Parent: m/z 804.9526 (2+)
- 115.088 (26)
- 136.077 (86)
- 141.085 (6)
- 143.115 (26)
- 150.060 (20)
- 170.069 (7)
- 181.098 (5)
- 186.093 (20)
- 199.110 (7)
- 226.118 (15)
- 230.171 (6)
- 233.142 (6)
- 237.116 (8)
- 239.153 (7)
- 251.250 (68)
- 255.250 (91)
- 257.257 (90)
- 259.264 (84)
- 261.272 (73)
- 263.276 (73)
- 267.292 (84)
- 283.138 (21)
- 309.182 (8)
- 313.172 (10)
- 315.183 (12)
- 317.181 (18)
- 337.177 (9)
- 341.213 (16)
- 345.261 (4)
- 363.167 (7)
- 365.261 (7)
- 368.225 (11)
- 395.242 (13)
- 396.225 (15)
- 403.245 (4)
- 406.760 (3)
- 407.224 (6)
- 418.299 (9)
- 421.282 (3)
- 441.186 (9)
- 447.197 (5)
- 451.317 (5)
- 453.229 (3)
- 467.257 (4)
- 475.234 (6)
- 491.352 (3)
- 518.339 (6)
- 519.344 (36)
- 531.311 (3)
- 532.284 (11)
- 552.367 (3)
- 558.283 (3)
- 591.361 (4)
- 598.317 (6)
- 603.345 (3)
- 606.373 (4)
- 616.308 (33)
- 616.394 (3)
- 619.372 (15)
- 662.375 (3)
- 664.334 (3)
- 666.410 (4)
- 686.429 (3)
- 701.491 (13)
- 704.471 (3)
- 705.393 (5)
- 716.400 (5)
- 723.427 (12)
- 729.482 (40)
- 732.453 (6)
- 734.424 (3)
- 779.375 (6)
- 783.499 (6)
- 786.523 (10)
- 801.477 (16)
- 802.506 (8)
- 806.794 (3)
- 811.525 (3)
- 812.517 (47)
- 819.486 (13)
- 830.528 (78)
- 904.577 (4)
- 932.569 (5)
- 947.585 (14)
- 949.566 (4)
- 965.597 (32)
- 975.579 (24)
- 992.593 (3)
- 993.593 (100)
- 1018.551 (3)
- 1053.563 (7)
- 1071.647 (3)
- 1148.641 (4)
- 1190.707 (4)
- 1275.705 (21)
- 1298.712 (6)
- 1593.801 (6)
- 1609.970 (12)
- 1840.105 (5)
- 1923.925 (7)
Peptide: [+304.2071]-LTPITYPQGLAM [firm, 99%]
Molecular formula: C68[13C]7H122N14[15N]2O20S
Precursor error: -0.7 ppm
Intensity explained: 35%
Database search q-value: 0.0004
Precursor neutral mass: 1607.891 Da
Ion assignments:
- imm. Y, 136.077
- y1, 150.060
- internal PQG, 283.138
- internal PQGL, 396.225
- b1, 418.299
- internal PQGLA, 467.257
- a2, 491.352
- b2, 519.344
- y6, 616.308
- b3, 616.394
- a4, 701.491
- b4, 729.482
- y7, 779.375
- b5-18, 812.517
- b5, 830.528
- a6, 965.597
- b6-18, 975.579
- b6, 993.593
- b9, 1275.705

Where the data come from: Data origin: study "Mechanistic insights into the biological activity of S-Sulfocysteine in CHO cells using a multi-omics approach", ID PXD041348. Species of origin: Cricetulus griseus. Proteolysis was carried out with trypsin. MS/MS acquired on timsTOF Pro.